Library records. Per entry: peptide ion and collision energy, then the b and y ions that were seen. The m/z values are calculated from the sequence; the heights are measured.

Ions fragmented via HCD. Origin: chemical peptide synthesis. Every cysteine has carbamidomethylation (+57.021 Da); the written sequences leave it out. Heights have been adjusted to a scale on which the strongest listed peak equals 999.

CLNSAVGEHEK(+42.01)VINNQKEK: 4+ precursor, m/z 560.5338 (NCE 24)
147.113 <30> [y(1)]
274.122 <240> [b(2)]
388.165 <70> [b(3)]
532.278 <160> [y(13)^3+]
565.300 <220> [y(14)^3+]
588.979 <150> [y(15)^3+]
617.990 <390> [y(16)^3+]
634.290 <60> [b(11)^2+]
636.351 <30> [y(10)^2+]
646.352 <60> [y(5)]
656.004 <999> [y(17)^3+]
683.825 <110> [b(12)^2+]
693.699 <50> [y(18)^3+]
698.341 <20> [b(18)^3+]
704.881 <60> [y(11)^2+]
760.395 <100> [y(6)]
797.913 <300> [y(13)^2+]
847.447 <210> [y(14)^2+]
882.966 <200> [y(15)^2+]
926.482 <70> [y(16)^2+]

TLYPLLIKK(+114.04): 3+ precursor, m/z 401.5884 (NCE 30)
215.139 <659> [b(2)]
251.671 <30> [y(3)^2+]
261.156 <40> [y(1)]
378.202 <290> [b(3)]
389.251 <999> [y(2)]
413.281 <739> [y(6)^2+]
475.255 <270> [b(4)]
494.813 <130> [y(7)^2+]
502.335 <859> [y(3)]
588.339 <130> [b(5)]
615.419 <779> [y(4)]
701.423 <30> [b(6)]
728.503 <470> [y(5)]
825.556 <220> [y(6)]

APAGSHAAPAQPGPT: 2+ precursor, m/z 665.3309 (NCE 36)
169.097 <30> [b(2)]
217.118 <999> [y(2)]
274.140 <320> [y(3)]
297.156 <50> [b(4)]
371.193 <809> [y(4)]
380.690 <20> [b(9)^2+]
384.188 <10> [b(5)]
416.209 <10> [b(10)^2+]
480.238 <40> [b(11)^2+]
521.247 <160> [b(6)]
592.284 <340> [b(7)]
663.321 <509> [b(8)]
760.374 <40> [b(9)]
831.411 <120> [b(10)]
959.469 <340> [b(11)]
1113.544 <40> [b(13)]

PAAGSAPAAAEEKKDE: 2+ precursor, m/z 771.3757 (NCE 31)
148.060 <30> [y(1)]
169.097 <490> [b(2)]
240.134 <380> [b(3)]
263.087 <20> [y(2)]
297.156 <240> [b(4)]
384.188 <180> [b(5)]
391.182 <220> [y(3)]
455.225 <320> [b(6)]
519.277 <180> [y(4)]
544.267 <130> [y(10)^2+]
579.786 <30> [y(11)^2+]
623.315 <60> [b(8)]
640.336 <160> [b(14)^2+]
648.320 <110> [y(5)]
651.812 <40> [y(13)^2+]
687.331 <370> [y(14)^2+]
694.352 <60> [b(9)]
697.849 <280> [b(15)^2+]
722.849 <130> [y(15)^2+]
777.362 <80> [y(6)]
848.400 <110> [y(7)]
894.432 <50> [b(11)]
919.437 <90> [y(8)]
990.474 <60> [y(9)]
1023.474 <60> [b(12)]
1087.527 <999> [y(10)]
1151.569 <60> [b(13)]
1158.564 <200> [y(11)]
1245.596 <120> [y(12)]
1302.617 <170> [y(13)]
1373.654 <170> [y(14)]
1444.691 <60> [y(15)]

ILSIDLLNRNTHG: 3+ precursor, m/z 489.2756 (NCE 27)
213.098 <40> [y(2)]
227.175 <130> [b(2)]
462.754 <60> [y(8)^2+]
520.268 <80> [y(9)^2+]
576.810 <70> [y(10)^2+]
620.326 <999> [y(11)^2+]
676.868 <290> [y(12)^2+]
698.333 <30> [y(6)]
811.417 <30> [y(7)]
924.501 <10> [y(8)]
1039.528 <40> [y(9)]

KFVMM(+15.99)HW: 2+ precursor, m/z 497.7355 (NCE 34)
205.097 <269> [y(1)]
276.171 <154> [b(2)]
342.156 <999> [y(2)]
375.239 <96> [b(3)]
395.691 <58> [b(6)^2+]
489.191 <154> [y(3)]
506.280 <58> [b(4)]
620.232 <231> [y(4)]
653.315 <77> [b(5)]
719.300 <365> [y(5)]
790.374 <134> [b(6)]
866.369 <327> [y(6)]

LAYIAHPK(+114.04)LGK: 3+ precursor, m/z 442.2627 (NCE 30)
147.113 <60> [y(1)]
185.128 <230> [b(2)]
204.134 <110> [y(2)]
317.218 <80> [y(3)]
328.708 <50> [y(5)^2+]
348.192 <150> [b(3)]
397.238 <160> [y(6)^2+]
432.756 <180> [y(7)^2+]
489.298 <220> [y(8)^2+]
559.356 <90> [y(4)]
570.830 <480> [y(9)^2+]
606.348 <350> [y(10)^2+]
656.409 <999> [y(5)]
793.468 <170> [y(6)]
864.505 <320> [y(7)]
977.589 <70> [y(8)]
1008.562 <20> [b(8)]

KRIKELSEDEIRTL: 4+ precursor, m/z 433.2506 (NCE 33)
132.102 <280> [y(1)]
233.150 <80> [y(2)]
251.671 <50> [y(4)^2+]
263.695 <10> [b(4)^2+]
285.203 <30> [b(2)]
328.216 <40> [b(5)^2+]
328.866 <10> [b(8)^3+]
367.208 <40> [b(9)^3+]
384.758 <170> [b(6)^2+]
389.251 <999> [y(3)]
398.287 <30> [b(3)]
410.223 <10> [b(10)^3+]
428.274 <240> [b(7)^2+]
492.795 <200> [b(8)^2+]
499.951 <60> [b(12)^3+]
502.335 <729> [y(4)]
526.382 <40> [b(4)]
533.634 <10> [b(13)^3+]
550.309 <360> [b(9)^2+]
614.830 <110> [b(10)^2+]
631.377 <150> [y(5)]
655.425 <50> [b(5)]
746.404 <70> [y(6)]
768.509 <40> [b(6)]

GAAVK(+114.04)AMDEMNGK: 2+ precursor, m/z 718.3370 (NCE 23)
147.113 <110> [y(1)]
200.103 <360> [b(3)]
204.134 <140> [y(2)]
299.171 <360> [b(4)]
318.177 <110> [y(3)]
449.218 <140> [y(4)]
541.309 <719> [b(5)]
569.255 <559> [y(9)^2+]
578.260 <200> [y(5)]
612.346 <250> [b(6)]
618.789 <769> [y(10)^2+]
654.308 <759> [y(11)^2+]
689.826 <220> [y(12)^2+]
693.287 <210> [y(6)]
743.387 <150> [b(7)]
824.328 <410> [y(7)]
858.414 <180> [b(8)]
895.365 <999> [y(8)]
1137.503 <689> [y(9)]
1232.540 <120> [b(11)]
1289.561 <100> [b(12)]

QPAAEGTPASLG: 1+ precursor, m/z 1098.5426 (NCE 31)
226.119 <60> [b(2)]
276.155 <60> [y(3)]
297.156 <90> [b(3)]
368.193 <140> [b(4)]
444.245 <999> [y(5)]
497.235 <140> [b(5)]
545.293 <120> [y(6)]
554.257 <100> [b(6)]
655.305 <300> [b(7)]
802.394 <40> [y(9)]
823.394 <70> [b(9)]
910.427 <70> [b(10)]
970.484 <180> [y(11)]
1023.511 <50> [b(11)]

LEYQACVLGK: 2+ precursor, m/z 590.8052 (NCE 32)
147.113 <70> [y(1)]
204.134 <400> [y(2)]
243.134 <999> [b(2)]
317.218 <270> [y(3)]
388.210 <30> [y(7)^2+]
406.197 <70> [b(3)]
416.287 <120> [y(4)]
469.742 <150> [y(8)^2+]
534.256 <20> [b(4)]
576.317 <270> [y(5)]
605.293 <10> [b(5)]
647.354 <899> [y(6)]
775.413 <370> [y(7)]
864.392 <20> [b(7)]
938.476 <949> [y(8)]
1067.519 <180> [y(9)]

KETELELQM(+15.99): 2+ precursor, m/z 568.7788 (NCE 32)
166.053 <999> [y(1)]
258.145 <80> [b(2)]
294.112 <150> [y(2)]
359.193 <50> [b(3)]
365.685 <10> [b(6)^2+]
407.196 <70> [y(3)]
488.235 <90> [b(4)]
536.238 <20> [y(4)]
601.319 <170> [b(5)]
649.323 <10> [y(5)]
730.362 <380> [b(6)]
843.446 <210> [b(7)]
971.504 <100> [b(8)]

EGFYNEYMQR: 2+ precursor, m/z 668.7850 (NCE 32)
175.119 <260> [y(1)]
187.071 <310> [b(2)]
303.178 <260> [y(2)]
334.140 <210> [b(3)]
434.218 <430> [y(3)]
497.203 <20> [b(4)]
502.219 <20> [y(7)^2+]
597.281 <699> [y(4)]
611.246 <10> [b(5)]
726.324 <519> [y(5)]
840.367 <999> [y(6)]
1003.430 <609> [y(7)]
1150.499 <60> [y(8)]
1207.520 <40> [y(9)]